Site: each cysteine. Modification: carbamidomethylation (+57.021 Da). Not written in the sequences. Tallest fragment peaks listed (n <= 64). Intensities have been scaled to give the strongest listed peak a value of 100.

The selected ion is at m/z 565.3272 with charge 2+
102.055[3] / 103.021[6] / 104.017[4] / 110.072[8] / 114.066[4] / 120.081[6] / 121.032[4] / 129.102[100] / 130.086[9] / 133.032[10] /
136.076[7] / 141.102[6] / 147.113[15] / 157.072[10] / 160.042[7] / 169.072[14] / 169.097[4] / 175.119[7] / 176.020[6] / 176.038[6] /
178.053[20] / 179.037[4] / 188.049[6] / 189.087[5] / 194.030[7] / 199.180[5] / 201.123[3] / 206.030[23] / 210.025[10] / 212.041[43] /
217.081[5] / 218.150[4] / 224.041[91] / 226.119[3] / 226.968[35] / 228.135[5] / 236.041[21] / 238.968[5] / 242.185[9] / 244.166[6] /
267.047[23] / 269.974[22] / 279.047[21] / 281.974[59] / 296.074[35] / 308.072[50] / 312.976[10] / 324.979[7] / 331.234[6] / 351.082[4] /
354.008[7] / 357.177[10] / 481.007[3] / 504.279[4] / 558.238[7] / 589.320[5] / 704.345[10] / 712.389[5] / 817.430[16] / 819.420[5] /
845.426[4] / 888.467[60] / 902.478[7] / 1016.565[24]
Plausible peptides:
1. LKALDEELAK - 0.99
Mods: none; Molecular formula: C50H88N12O17; Mass error: +0.7 ppm; Explained intensity: 28%; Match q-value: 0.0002; Order not shown by the fragments: none
Peak labels: 147.11 is y1, 218.15 is y2, 331.23 is y3, 589.32 is y5, 704.35 is y6, 817.43 is y7, 888.47 is y8, 1016.57 is y9, 242.19 is b2, 129.10 is y1-H2O, 130.09 is y1-NH3, 201.12 is y2-NH3, 102.06 is E immonium

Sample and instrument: Cleavage enzyme: trypsin. Where isotope peaks gave a fragment's charge, it was converted to its singly charged m/z.